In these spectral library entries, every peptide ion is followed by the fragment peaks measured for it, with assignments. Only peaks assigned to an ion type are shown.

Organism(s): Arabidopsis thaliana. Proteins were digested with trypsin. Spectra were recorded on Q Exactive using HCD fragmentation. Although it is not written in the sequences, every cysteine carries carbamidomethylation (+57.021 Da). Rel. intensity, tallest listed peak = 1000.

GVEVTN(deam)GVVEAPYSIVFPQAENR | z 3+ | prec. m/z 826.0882
Peak: 201.123 / 64 (internal VT); Peak: 229.119 / 48 (internal VE); Peak: 286.140 / 202 (b3); Peak: 289.163 / 38 (y2); Peak: 330.145 / 130 (internal PYS-H2O); Peak: 348.156 / 54 (internal PYS); Peak: 357.680 / 305 (y6 2+); Peak: 385.209 / 77 (b4)
Peak: 431.215 / 161 (y7 2+); Peak: 486.257 / 76 (b5); Peak: 489.244 / 53 (y4); Peak: 601.284 / 37 (b6); Peak: 617.301 / 66 (y5); Peak: 710.867 / 57 (y12 2+); Peak: 711.366 / 67 (y12 2+ iso1); Peak: 714.354 / 1000 (y6)
Peak: 739.361 / 50 (b8-H2O); Peak: 757.373 / 70 (b8); Peak: 856.448 / 48 (b9); Peak: 861.422 / 801 (y7); Peak: 960.491 / 430 (y8); Peak: 985.487 / 62 (b10); Peak: 1038.522 / 63 (b11-H2O); Peak: 1046.524 / 49 (y19 2+)
Peak: 1056.528 / 170 (b11); Peak: 1073.578 / 57 (y9); Peak: 1160.606 / 90 (y10); Peak: 1385.662 / 128 (b14-H2O); Peak: 1403.678 / 69 (b14); Peak: 1420.727 / 127 (y12); Peak: 1516.761 / 43 (b15)
Probability correct: 99%